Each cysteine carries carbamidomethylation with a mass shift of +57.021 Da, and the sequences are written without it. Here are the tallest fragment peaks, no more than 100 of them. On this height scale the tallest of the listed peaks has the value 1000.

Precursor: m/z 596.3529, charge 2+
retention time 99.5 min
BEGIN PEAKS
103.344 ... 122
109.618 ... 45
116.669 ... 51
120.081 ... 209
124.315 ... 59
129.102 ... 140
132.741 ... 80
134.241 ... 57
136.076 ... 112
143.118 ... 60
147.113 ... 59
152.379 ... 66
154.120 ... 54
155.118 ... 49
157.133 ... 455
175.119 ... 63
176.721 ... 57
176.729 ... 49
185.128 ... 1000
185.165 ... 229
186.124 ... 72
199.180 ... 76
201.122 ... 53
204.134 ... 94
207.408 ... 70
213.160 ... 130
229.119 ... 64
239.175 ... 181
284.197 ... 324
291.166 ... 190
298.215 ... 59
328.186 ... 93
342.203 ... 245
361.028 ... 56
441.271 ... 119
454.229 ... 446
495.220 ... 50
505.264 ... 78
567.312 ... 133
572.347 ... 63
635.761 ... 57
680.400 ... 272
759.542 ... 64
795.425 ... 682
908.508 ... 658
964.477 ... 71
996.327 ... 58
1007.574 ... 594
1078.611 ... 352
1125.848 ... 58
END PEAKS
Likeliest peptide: IAVLDLIYSGK, 99%
Modified residues: none
Chemical formula: C56H94N12O16
Monoisotopic mass: 1190.6911 Da
Intensity explained: 78%
Protein match: Stabilin-2 (STAB2, A0A2B4S9A7)
Location: 428-438
Assignments:
- y1 +K, 147.113
- y2 +G, 204.134
- y3 +S, 291.166
- y4 +Y, 454.229
- y5 +I, 567.312
- y6 +L, 680.400
- y7 +D, 795.425
- y8 +L, 908.508
- y9 +V, 1007.574
- y10 +A, 1078.611
- b2 +IA, 185.128
- b3 +V, 284.197
- y1-18, 129.102
- y2-18, 186.124
- a2, 157.133
- internal VL-28, 185.165
- internal LD-28, 201.122
- internal VL, 213.160
- internal LD, 229.119
- internal VLD, 328.186
- internal LDL, 342.203
- internal VLDL, 441.271
- internal DLIY, 505.264
- Imm-Y, 136.076

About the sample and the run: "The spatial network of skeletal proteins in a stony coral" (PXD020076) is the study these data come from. Material from Stylophora pistillata was analysed. Bleached skeletal powder cross-linked with BS3 (5 or 10 mM), decalcified in 0.5 M EDTA into soluble and insoluble fractions, SDS-PAGE stacked, in-gel trypsin digestion; C18 reversed-phase LC-MS/MS on Q Exactive HF, cross-link search. Experimental condition: material: skeleton (cleaned skeletal powder); treatment: BS3 cross-linking; extract: EDTA-soluble skeletal organic matrix. The protein sample was treated with trypsin for digestion. The spectra were recorded on Q Exactive HF.